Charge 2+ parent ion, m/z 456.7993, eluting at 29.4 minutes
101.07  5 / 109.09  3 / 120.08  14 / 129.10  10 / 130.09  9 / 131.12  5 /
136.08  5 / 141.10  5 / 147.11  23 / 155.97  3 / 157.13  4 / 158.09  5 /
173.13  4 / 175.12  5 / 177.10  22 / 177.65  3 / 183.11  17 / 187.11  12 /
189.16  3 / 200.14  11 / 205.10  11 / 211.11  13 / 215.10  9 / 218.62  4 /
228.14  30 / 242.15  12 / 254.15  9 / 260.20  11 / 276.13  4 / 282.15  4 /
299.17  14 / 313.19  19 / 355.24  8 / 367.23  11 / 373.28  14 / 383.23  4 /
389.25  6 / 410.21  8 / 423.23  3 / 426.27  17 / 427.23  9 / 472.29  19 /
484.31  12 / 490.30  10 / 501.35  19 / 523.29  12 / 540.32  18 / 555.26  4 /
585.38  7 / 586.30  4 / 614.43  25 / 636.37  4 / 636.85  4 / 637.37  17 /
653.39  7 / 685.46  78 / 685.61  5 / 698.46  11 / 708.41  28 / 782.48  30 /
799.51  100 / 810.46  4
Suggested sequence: INALQLIK
Assignment confidence: very strong, 99%
Mods: none; Molecular formula: C42H77N11O11; Theoretical neutral mass: 911.5804 Da; Bonds covered: 7 of 7; From protein: Predicted nucleic acid-binding protein, contains PIN domain (SAMN02745219_02625, A0A1M6JJI7); Residues: 20-27
Matched peaks:
101.07	immonium Q
129.10	y1-H2O
130.09	y1-NH3
147.11	y1
200.14	a2
211.11	b2-NH3
228.14	b2
242.15	internal-LQ
260.20	y2
282.15	b3-NH3
299.17	b3
313.19	internal-ALQ
355.24	internal-LQL
373.28	y3
426.27	internal-ALQL
427.23	internal-NALQ
484.31	y4-NH3
501.35	y4
523.29	b5-NH3
540.32	b5
614.43	y5
636.37	b6-NH3
653.39	b6
685.46	y6
782.48	y7-NH3
799.51	y7

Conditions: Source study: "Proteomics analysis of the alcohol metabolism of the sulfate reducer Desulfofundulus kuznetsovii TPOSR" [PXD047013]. In terms of species, the sample is from Desulfofundulus sp. TPOSR. Sample details: strain: TPOSR (DSM 110707); genome: GCF_011393055.1; material: cells; treatment: lactate (20 mM) as electron donor; time: mid-exponential phase. The digesting enzyme was trypsin. The peptide ions were fragmented by HCD; the mass spectrometer was Orbitrap Exploris 480.